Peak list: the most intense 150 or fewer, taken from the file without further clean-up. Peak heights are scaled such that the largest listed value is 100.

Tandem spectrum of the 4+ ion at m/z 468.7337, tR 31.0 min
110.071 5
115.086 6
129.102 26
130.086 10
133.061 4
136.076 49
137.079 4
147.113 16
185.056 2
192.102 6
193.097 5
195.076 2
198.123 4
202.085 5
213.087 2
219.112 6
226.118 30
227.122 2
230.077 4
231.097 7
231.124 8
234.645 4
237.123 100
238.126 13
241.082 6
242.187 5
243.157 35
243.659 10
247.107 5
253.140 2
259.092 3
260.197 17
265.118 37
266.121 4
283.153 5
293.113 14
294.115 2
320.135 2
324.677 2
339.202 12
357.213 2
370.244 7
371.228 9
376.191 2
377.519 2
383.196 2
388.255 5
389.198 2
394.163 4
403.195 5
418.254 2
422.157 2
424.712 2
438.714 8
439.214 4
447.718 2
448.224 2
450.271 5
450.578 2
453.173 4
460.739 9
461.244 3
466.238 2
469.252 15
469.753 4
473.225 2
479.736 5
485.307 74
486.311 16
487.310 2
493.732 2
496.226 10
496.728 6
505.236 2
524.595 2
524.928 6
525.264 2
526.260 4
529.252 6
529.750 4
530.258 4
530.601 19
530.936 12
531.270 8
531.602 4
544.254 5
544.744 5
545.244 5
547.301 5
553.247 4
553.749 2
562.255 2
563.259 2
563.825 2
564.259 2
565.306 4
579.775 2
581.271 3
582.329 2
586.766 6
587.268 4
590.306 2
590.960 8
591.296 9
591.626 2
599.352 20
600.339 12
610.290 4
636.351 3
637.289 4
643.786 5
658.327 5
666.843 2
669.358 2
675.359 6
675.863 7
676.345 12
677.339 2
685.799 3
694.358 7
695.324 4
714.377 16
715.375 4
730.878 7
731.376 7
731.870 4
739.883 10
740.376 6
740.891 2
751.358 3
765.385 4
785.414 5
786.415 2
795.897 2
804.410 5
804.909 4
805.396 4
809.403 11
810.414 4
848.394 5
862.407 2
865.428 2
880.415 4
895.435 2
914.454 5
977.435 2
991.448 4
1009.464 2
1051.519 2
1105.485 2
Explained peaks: 237.123 = a(2), 485.307 = y(4), 136.076 = Imm-Y, 265.118 = b(2), 243.157 = y(4)²⁺, 226.118 = int PQ, 129.102 = y(1)-H2O, 599.352 = y(5), 260.197 = y(2), 486.311 = y(4) 13C, 147.113 = y(1), 714.377 = y(6), 293.113 = int YE, 238.126 = a(2) 13C, 339.202 = int PQL, 739.883 = y(13)²⁺, 130.086 = y(1)-NH3, 243.659 = y(4)²⁺ 13C, 591.296 = y(15)³⁺ 13C, 371.228 = y(3)-NH3, 590.960 = y(15)³⁺, 731.376 = y(13)-NH3²⁺, 730.878 = y(13)-H2O²⁺, 370.244 = y(3)-H2O, 675.863 = y(12)²⁺ 13C, 231.097 = int EE-CO, 241.082 = int EE-H2O, 675.359 = y(12)²⁺, 479.736 = b(8)²⁺, 544.254 = b(9)²⁺, 785.414 = y(7), 388.255 = y(3), 242.187 = y(2)-H2O, 110.071 = Imm-H, 247.107 = b(2)-H2O, 804.410 = y(14)²⁺, 914.454 = y(8), 266.121 = b(2) 13C, 637.289 = b(11)²⁺, 230.077 = int N(+0.98)N, 804.909 = y(14)²⁺ 13C, 198.123 = int PQ-CO, 394.163 = b(3), 137.079 = Imm-Y 13C, 234.645 = y(4)-NH3²⁺, 526.260 = y(9)²⁺, 715.375 = y(6) 13C, 453.173 = int HEAN(+0.98), 259.092 = int EE, 685.799 = b(12)-NH3²⁺, 1051.519 = y(9), 579.775 = b(10)²⁺, 466.238 = int KHEA, 591.626 = y(15)³⁺ 13C2, 590.306 = y(10)²⁺, 795.897 = y(14)-NH3²⁺, 450.578 = y(12)³⁺, 582.329 = y(5)-NH3, 422.157 = int YEE, 786.415 = y(7) 13C, 666.843 = y(12)-NH3²⁺, 227.122 = int PQ 13C, 294.115 = int YE 13C
Best match: TYEEGLKHEAN(+0.98)NPQLK (confidence 0.85) / TYEEGLKHEANN(+0.98)PQLK (confidence 0.15)
These differ only in where the modification sits.
Modified residues: deamidation on N11
Share of listed intensity explained: 65%
Taxon: Homo sapiens
Residues whose order the peaks leave open: G5-L6

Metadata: Organism of origin: Homo sapiens. The digesting enzyme was trypsin. The data were collected using HCD fragmentation.